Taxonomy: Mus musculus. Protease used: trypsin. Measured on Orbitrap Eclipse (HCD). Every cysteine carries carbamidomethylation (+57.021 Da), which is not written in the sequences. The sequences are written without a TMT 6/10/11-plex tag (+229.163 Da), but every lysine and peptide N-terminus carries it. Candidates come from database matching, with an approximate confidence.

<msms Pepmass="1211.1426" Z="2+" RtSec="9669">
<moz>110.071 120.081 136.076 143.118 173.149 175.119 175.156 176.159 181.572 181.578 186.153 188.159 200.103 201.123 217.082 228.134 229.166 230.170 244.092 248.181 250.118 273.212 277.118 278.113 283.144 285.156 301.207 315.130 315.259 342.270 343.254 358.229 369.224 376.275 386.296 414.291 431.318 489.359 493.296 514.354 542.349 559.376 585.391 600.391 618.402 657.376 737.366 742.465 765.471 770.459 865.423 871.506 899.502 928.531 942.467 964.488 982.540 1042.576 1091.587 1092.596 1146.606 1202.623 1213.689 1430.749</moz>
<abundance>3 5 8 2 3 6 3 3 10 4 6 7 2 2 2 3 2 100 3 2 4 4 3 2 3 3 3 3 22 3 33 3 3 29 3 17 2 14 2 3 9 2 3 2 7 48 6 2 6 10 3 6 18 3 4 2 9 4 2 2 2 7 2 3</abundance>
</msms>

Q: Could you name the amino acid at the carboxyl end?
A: The residue is lysine (K).

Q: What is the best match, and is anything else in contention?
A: IAQDLEM[Oxidation]YGINYFEIK - 0.99

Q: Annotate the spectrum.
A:
376.275 → y1
489.359 → y2
618.402 → y3
765.471 → y4
928.531 → y5
1042.576 → y6
343.254 → b1
414.291 → b2
542.349 → b3
657.376 → b4
770.459 → b5
899.502 → b6
600.391 → y3-H2O
982.540 → b7-CH4SO
315.259 → a1
386.296 → a2
514.354 → a3
742.465 → a5
871.506 → a6
1202.623 → prec-NH3++
200.103 → int(AQ)
228.134 → int(IN)
244.092 → int(QD)
250.118 → int(NY-CO)
277.118 → int(FE)
278.113 → int(NY)
285.156 → int(GIN)
315.130 → int(AQD)
120.081 → immonium F
136.076 → immonium Y
230.170 → whole tag

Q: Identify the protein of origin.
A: Ezrin (Ezr, P26040), residues 194 to 209.

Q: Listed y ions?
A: y1, y2, y3, y4, y5 and y6.